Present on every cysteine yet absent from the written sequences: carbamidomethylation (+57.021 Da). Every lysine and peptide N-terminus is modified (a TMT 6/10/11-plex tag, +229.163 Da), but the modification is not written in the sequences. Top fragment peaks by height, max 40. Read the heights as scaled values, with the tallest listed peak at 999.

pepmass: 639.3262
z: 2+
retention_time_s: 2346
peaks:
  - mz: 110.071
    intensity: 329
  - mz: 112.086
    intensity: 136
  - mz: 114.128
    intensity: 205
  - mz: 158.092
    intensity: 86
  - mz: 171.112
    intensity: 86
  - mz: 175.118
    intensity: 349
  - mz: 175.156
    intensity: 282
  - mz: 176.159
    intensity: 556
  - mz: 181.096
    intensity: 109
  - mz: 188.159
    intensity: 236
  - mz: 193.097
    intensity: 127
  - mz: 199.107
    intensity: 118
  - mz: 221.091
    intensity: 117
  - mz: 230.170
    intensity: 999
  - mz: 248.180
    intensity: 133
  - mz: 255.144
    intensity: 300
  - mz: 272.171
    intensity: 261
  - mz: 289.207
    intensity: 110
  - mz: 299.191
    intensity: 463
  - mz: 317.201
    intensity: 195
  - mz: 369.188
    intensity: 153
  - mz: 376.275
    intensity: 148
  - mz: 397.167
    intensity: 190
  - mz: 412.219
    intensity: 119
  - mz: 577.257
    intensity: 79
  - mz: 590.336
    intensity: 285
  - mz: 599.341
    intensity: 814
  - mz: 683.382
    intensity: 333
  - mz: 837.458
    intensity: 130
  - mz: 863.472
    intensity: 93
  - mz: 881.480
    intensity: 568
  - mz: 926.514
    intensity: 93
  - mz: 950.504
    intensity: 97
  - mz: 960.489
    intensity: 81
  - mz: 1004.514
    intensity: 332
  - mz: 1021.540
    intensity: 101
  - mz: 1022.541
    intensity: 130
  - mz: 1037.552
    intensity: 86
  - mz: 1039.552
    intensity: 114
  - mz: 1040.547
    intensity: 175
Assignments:
175.118 y1+ +R
272.171 y2+ +P
683.382 y6+
881.480 y8+ +PT
397.167 b1+ +S[+79.9663]
158.092 y1-NH3+
255.144 y2-NH3+
369.188 y3-NH3+
863.472 y8-H2O+
577.257 b3-H2O+
590.336 p-H3PO4++
412.219 PTVN internal
112.086 Imm-R-NH3
230.170 cleaved tag
Sequences that fit: {"S[+79.9663]PTPTVNPR": 0.99}
Calculated mass: 1276.6380 Da; Precursor error: -0.1 ppm; Matched intensity: 42%; Bonds covered: 4 of 8; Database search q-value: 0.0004; Protein's organism: Homo sapiens; Observed mass: 1276.638 Da; Order taken from the database: P2-T3, P4-N7

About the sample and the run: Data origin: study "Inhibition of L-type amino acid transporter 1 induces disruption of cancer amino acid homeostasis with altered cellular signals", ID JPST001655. Species sampled: Homo sapiens. Sample details: material: biliary tract cancer cells; strain: KKU-055; time: 30 min; extract: Fe(III)-IMAC phosphopeptide enrichment. Peptides were generated by digestion with trypsin. Data acquired on Q Exactive.